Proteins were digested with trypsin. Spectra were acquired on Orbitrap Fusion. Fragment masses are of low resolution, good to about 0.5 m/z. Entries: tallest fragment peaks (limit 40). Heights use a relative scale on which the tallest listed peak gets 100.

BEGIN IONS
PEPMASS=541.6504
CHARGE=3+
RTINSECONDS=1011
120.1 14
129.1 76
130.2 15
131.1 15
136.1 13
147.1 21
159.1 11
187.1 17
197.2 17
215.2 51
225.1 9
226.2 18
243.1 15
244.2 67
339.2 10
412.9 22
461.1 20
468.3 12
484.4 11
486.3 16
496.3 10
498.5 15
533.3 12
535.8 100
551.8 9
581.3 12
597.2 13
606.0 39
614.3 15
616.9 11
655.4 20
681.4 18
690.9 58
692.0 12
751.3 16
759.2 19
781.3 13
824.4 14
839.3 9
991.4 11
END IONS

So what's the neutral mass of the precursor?
It is 1621.929 Da, since (m/z − 1.00728) × 3 gives that value.

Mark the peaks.
147.1 (y1 +K) | 244.2 (y2 +P) | 187.1 (y3++ +E) | 486.3 (y4 +I) | 614.3 (y5 +K) | 824.4 (y7 +PL) | 412.9 (y7++) | 606.0 (y10++ +KEE) | 655.4 (y11++ +V) | 243.1 (b2 +EL) | 129.1 (y1-H2O) | 226.2 (y2-H2O) | 225.1 (b2-H2O) | 496.3 (b9-H2O++) | 616.9 (b11-H2O++) | 681.4 (b12-H2O++) | 215.2 (a2) | 468.3 (y8-H2O++ or y4-H2O) | 690.9 (y12++ or b12++) | 535.8 (p-H2O+++)

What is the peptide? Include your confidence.
- ELAVKEEPLKIEPK - 99%

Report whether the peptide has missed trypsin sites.
Missed after K5 and K10; count 2.

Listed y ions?
y1, y2, y3, y4, y5, y7, y10 and y11.